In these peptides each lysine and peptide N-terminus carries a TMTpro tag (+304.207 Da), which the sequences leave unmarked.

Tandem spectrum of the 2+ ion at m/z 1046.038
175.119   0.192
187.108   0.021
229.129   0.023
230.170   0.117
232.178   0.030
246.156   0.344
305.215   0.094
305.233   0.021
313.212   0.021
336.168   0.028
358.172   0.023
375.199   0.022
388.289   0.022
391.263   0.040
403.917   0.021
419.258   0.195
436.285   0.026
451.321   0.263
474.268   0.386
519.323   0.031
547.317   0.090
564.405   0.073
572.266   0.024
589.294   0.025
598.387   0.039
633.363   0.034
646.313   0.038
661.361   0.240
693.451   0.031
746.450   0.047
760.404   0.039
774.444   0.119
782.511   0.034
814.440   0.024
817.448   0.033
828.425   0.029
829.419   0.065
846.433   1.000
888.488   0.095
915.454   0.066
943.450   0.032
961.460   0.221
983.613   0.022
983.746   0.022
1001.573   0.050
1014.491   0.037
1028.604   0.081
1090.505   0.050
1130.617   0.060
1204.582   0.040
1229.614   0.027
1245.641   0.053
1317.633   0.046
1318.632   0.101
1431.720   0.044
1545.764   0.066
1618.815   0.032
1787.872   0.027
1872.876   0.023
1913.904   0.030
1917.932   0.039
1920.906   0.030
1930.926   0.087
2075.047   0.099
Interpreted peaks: 175.119 is y1, 229.129 is y2-NH3, 246.156 is y2, 305.215 is whole tag, 358.172 is y3-NH3, 375.199 is y3, 391.263 is a1, 419.258 is b1, 474.268 is y4, 519.323 is a2, 547.317 is b2, 572.266 is y5-NH3, 589.294 is y5, 633.363 is a3, 646.313 is y6, 661.361 is b3, 746.450 is a4, 774.444 is b4, 828.425 is y8-H2O, 846.433 is y8, 888.488 is b5, 943.450 is y9-H2O, 961.460 is y9, 1001.573 is b6, 1090.505 is y10, 1130.617 is b7, 1245.641 is b8, 1317.633 is y12
Plausible peptides:
  NQNINLEN[+0.9840]SLGDVEAR (confidence 99%)
Modifications: deamidation on N8 | Elemental formula: C80[13C]7H144N24[15N]2O33 | Share of listed intensity explained: 67% | Cleavages seen: 14 of 15 | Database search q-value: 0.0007 | Species: Mus musculus | Precursor neutral mass: 2090.061 Da | Order not shown by the fragments: S9-L10

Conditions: This sample is of Mus musculus origin. The digest was prepared with trypsin. The peptides were measured on Orbitrap Fusion Lumos.